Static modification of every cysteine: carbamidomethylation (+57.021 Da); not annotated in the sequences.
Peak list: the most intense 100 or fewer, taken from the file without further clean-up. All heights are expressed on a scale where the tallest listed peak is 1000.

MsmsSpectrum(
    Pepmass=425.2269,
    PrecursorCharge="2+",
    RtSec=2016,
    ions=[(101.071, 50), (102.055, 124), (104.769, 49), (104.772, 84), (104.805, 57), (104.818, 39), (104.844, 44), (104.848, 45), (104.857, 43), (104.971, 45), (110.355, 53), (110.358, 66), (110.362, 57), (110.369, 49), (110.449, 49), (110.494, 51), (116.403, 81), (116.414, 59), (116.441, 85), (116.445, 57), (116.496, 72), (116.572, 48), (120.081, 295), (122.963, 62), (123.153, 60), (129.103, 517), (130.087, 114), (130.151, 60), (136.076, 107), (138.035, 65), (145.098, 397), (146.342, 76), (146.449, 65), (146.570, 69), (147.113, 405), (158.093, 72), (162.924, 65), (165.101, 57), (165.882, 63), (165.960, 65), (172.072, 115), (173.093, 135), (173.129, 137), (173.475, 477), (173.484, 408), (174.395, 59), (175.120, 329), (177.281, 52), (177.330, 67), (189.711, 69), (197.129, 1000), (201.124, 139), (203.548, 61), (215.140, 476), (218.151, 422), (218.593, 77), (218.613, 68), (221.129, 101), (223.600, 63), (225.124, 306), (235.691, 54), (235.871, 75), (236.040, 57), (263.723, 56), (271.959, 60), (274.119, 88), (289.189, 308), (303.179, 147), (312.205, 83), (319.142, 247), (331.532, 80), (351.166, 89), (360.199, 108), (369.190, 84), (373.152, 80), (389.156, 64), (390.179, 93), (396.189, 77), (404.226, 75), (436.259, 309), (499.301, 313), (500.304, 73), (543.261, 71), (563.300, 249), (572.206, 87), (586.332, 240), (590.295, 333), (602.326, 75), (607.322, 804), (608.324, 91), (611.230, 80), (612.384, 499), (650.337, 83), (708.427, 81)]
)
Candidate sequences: {"ELGNFAAK": "98%"}
Theoretical neutral mass: 848.4392 Da; Precursor mass error: +0.0 ppm; Bond coverage: 5 of 7; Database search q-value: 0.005; Source protein: Isoleucine--tRNA ligase (ileS, Q72AR5); Residues: 168-175; Order taken from the database: E1-L2, G3-N4
Fragment matches: 102.06: a1, 120.08: Imm-F, 129.10: y1-H2O, 130.09: y1-NH3, 147.11: y1, 201.12: y2-NH3, 215.14: a2, 218.15: y2, 225.12: b2-H2O, 289.19: y3, 319.14: internal GNF, 390.18: internal GNFA, 396.19: b4-H2O, 436.26: y4, 543.26: b5-H2O, 590.30: y6-NH3, 607.32: y6, 608.32: y6 iso1

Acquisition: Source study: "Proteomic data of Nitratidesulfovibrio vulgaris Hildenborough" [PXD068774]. Sample from Nitratidesulfovibrio vulgaris str. Hildenborough. The study examines how the sulfonamide antibiotic sulfamethoxazole (SMX) affects the physiology and proteome of the sulfate-reducing bacterium Nitratidesulfovibrio vulgaris Hildenborough, which transforms SMX anaerobically. Triplicate cultures grown on hydrogen plus acetate with sulfate, with or without 100 µM SMX, and SMX cultures grown with lactate and sulfate were harvested in stationary phase for label-free shotgun proteomics. Sample details: strain: Hildenborough DSM 644; material: whole cell pellet; treatment: no sulfamethoxazole; dose: 0 µM; medium: hydrogen, acetate, sulfate; time: day 31, late stationary phase; extract: tryptic digest of crude extract. The protein sample was treated with trypsin for digestion. Instrument: Orbitrap Fusion (fragmentation by HCD).